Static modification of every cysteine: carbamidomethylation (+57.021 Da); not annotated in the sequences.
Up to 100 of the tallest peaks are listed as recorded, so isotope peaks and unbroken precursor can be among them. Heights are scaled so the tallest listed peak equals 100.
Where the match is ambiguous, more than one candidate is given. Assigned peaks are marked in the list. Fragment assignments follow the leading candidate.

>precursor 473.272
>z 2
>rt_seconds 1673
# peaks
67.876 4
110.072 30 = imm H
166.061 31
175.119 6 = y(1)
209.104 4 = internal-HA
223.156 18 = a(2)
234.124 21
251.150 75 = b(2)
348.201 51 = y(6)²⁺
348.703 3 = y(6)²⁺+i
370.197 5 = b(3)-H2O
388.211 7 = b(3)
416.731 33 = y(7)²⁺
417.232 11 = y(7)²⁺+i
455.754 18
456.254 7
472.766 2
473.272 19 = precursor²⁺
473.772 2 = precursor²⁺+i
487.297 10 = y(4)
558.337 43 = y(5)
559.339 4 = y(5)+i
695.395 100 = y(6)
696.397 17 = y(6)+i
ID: LHHALQAR (secure)
Modifications: none
Formula: C41H68N16O10
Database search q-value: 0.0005
Source protein: DNA polymerase I (polA, Q88RK6)
Residues: 494-501
Neutral mass: 944.529 Da

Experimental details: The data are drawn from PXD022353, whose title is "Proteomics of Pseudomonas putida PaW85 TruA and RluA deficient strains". Sample source (organism): Pseudomonas putida KT2440. Recorded for this sample: strain: PaW85 (KT2440 isogenic); material: whole cells; genotype: rluA deletion; medium: M9 glucose + casamino acids; time: mid-log phase. Proteolysis: trypsin. The mass spectrometer was LTQ Orbitrap XL.